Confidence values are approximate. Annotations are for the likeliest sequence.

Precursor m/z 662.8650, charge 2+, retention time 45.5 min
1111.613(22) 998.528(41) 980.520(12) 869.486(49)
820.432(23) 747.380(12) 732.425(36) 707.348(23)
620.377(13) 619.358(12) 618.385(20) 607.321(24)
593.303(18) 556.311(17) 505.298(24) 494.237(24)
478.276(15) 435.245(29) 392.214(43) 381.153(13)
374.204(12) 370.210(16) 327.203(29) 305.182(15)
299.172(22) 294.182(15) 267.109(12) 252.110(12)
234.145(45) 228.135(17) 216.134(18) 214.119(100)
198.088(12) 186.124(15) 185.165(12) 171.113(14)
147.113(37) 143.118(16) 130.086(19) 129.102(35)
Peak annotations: 147.11 -> y1+, 234.15 -> y2+, 305.18 -> y3+, 392.21 -> y4+, 505.30 -> y5+, 618.39 -> y6+, 732.43 -> y7+, 869.49 -> y8+, 435.25 -> y8++, 998.53 -> y9+, 1111.61 -> y10+, 556.31 -> y10++, 214.12 -> b2+, 327.20 -> b3+, 593.30 -> b5+, 707.35 -> b6+, 820.43 -> b7+, 129.10 -> y1-H2O+, 130.09 -> y1-NH3+, 216.13 -> y2-H2O+, 374.20 -> y4-H2O+, 980.52 -> y9-H2O+, 186.12 -> a2+, 228.14 -> internal-NL, 252.11 -> internal-HN, 267.11 -> internal-EH, 381.15 -> internal-EHN, 478.28 -> internal-HNLL, 494.24 -> internal-IEHN
Possible identities:
- [Carbamyl]-AVIEHNLLSASK, firm, 99%
Chemical formula: C57H97N17O19 | Theoretical neutral mass: 1323.7147 Da | Error: +0.6 ppm | Protein match: COP9 signalosome complex subunit 4 (COPS4, Q9BT78) | Taxon: Homo sapiens | Residues whose order the peaks leave open: A1-V2

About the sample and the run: Sample: Homo sapiens. Sample details: clinical group: histologically normal; time: adult; material: monocytes; extract: basic reversed-phase peptide fractionation; method: basic reversed-phase fractionation, LTQ Orbitrap Elite; fraction: 13. Cleaved with trypsin. Fragmentation method: HCD.